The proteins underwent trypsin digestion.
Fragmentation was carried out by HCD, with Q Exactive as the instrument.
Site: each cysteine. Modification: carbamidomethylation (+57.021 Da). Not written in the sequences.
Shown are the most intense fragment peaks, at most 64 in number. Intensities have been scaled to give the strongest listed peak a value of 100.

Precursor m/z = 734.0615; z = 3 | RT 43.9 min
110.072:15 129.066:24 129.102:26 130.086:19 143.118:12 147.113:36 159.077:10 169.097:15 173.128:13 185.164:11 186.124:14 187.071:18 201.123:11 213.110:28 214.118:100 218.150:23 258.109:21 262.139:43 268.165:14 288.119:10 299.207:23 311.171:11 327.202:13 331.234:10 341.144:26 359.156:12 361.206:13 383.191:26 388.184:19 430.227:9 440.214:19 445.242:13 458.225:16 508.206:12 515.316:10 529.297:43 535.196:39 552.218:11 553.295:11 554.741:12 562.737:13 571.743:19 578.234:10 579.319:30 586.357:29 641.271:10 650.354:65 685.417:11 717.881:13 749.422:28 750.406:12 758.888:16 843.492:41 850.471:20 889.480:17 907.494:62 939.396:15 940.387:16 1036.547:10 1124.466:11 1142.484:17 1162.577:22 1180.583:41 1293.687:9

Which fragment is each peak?
y1 = 147.11; y2 = 218.15; y3 = 331.23; y5 = 579.32; y6 = 650.35; y7 = 749.42; y8 = 850.47; y9 = 907.49; y16²⁺ = 758.89; b2 = 129.07; b3 = 258.11; b4 = 359.16; b5 = 458.23; b11 = 1036.55; b13 = 1180.58; b14 = 1293.69; y1-H2O = 129.10; y1-NH3 = 130.09; y2-NH3 = 201.12; y5-CH4SO = 515.32; y6-CH4SO = 586.36; y9-CH4SO = 843.49; y9-H2O = 889.48; y9-H2O²⁺ = 445.24; b4-H2O = 341.14; b5-H2O = 440.21; b6-H2O = 553.30; b13-H2O = 1162.58; a5 = 430.23; int. GT = 159.08; int. GE = 187.07; int. GET = 288.12; H immonium = 110.07

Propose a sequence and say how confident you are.
AGETVLIHGGTSGIGTVATM[+15.9949]LAK
Posterior probability: 0.99
Not ruled out: n/a

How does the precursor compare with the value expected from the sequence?
theoretical_mz=734.0596; error=+2.6 ppm.

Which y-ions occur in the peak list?
y1, y2, y3, y5, y6, y7, y8, y9 and y16.